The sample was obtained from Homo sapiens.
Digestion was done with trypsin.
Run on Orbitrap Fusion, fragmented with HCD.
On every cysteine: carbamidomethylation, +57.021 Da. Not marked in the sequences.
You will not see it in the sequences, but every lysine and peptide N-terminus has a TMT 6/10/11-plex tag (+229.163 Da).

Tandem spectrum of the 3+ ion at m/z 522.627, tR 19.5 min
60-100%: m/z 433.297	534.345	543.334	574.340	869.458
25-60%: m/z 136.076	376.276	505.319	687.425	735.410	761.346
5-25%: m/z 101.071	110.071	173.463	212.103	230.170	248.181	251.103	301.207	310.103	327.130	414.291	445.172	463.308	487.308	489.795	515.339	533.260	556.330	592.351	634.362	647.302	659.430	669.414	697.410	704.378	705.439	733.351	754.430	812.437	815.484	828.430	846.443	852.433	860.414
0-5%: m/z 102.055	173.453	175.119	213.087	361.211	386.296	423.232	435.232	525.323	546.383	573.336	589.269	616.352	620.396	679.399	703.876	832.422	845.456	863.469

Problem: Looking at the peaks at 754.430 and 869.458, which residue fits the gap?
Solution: The match is aspartate (D): gap 115.028, residue mass 115.027.

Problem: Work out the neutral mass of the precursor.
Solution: M = (m/z − 1.00728) × 3 = 1564.859 Da.

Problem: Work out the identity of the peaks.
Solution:
- 102.06: Imm-E
- 136.08: Imm-Y
- 212.10: internal PN
- 230.17: intact tag
- 301.21: b1
- 327.13: internal PND
- 376.28: y1
- 386.30: a2
- 414.29: b2
- 433.30: y2
- 515.34: a3
- 525.32: b3-H2O
- 534.35: y3
- 543.33: b3
- 679.40: y4-H2O
- 697.41: y4
- 754.43: b5
- 812.44: y5
- 852.43: b6-NH3
- 869.46: b6

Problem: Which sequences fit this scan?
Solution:
* AIEPNDYTGK, probability 99%

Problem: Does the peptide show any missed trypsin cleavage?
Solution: None present.

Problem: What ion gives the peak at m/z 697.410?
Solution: The peak at m/z 697.410 is the ion y4, which here means the last 4 residues (YTGK), charge 1+.